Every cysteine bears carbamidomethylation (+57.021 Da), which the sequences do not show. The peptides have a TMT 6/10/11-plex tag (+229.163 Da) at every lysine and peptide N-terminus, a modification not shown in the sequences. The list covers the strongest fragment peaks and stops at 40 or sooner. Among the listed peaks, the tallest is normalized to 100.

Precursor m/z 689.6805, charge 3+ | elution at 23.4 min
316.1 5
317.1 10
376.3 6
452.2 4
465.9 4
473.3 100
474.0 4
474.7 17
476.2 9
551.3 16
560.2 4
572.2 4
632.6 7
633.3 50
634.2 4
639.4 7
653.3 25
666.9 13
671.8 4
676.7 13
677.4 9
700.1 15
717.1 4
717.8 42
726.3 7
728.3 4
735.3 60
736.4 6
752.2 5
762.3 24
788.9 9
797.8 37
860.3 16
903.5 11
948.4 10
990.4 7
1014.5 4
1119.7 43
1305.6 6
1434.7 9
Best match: GPSTYPASEWECPK
Probability correct: 99%
Not ruled out: -
Formula: C87[13C]8H141N19[15N]2O28S | Share of listed intensity explained: 82% | Cleavages seen: 9 of 13 | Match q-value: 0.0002 | Protein's organism: Mus musculus | Measured neutral mass: 2066.020 Da
Ions assigned: 317.1 is y3 2+, 376.3 is y1, 452.2 is b7 2+, 473.3 is y2, 474.7 is y5 2+, 551.3 is b9-H2O 2+, 560.2 is b9 2+, 572.2 is b4, 633.3 is y3, 634.2 is y3 13C, 653.3 is b10 2+, 666.9 is y9 2+, 717.8 is b11 2+, 735.3 is b5, 736.4 is b5 13C, 762.3 is y4, 788.9 is b12-H2O 2+, 797.8 is b12 2+, 903.5 is b7, 948.4 is y5, 990.4 is b8, 1119.7 is b9, 1305.6 is b10, 1434.7 is b11

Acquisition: The sample is from Mus musculus. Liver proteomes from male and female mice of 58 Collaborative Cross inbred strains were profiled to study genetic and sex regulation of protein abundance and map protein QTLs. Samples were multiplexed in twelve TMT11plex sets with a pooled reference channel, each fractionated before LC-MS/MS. Conditions of this sample: material: liver; strain: Collaborative Cross inbred strains (mixed); mixed: 10 Collaborative Cross mice of both sexes plus pooled reference channel. The enzyme used for digestion was trypsin. Instrument: Orbitrap Fusion Lumos (fragmentation by CID). Expect fragment mass errors of up to 0.5 m/z.